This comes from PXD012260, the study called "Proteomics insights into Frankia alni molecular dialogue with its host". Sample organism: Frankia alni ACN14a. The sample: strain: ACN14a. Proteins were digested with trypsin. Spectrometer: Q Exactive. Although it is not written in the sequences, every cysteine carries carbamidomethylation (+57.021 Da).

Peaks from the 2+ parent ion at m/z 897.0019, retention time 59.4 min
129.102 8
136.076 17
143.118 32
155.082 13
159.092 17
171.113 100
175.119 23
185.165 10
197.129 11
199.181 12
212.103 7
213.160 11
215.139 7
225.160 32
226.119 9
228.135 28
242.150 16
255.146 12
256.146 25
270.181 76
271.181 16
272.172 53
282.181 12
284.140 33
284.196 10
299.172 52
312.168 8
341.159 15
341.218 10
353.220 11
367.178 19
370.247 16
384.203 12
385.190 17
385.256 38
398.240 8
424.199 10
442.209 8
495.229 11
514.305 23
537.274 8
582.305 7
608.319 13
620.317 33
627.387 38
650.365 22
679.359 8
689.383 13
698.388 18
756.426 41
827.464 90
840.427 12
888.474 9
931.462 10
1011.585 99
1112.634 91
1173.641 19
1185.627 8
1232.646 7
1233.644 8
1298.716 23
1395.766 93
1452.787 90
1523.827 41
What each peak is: y_1+ +R 175.12, y_2+ +P 272.17, y_3+ +L 385.26, y_4+ +E 514.31, y_5+ +I 627.39, y_6+ +E 756.43, y_7+ +A 827.46, y_9+ +LA 1011.59, y_10+ +T 1112.63, y_11+ +W 1298.72, y_12+ +P 1395.77, y_12++ 698.39, y_13+ +G 1452.79, y_14+ +A 1523.83, b_2+ +VA 171.11, b_3+ +V 270.18, b_4+ +A 341.22, b_5+ +G 398.24, y_2-NH3+ 255.15, y_12-H2O++ 689.38, a_2+ 143.12, a_5+ 370.25, int. GP 155.08, int. TL-H2O 197.13, int. TL 215.14, int. AGP 226.12, int. VAG 228.14, int. AVA 242.15, int. PW-CO 256.15, int. PW 284.14, int. AVAG 299.17, int. GPW 341.16, int. PWT-H2O 367.18, int. PWT 385.19, int. GPWT 442.21, immonium W 159.09
Proposed sequence: VAVAGPWTLAAEIELPR
Chance of being right: 99%
Modifications: none; From protein: Uncharacterized protein (FRAAL5860, Q0RDH7); Location: 113-129; Protein's organism: Frankia alni; Order not shown by the fragments: V1-A2, L9-A10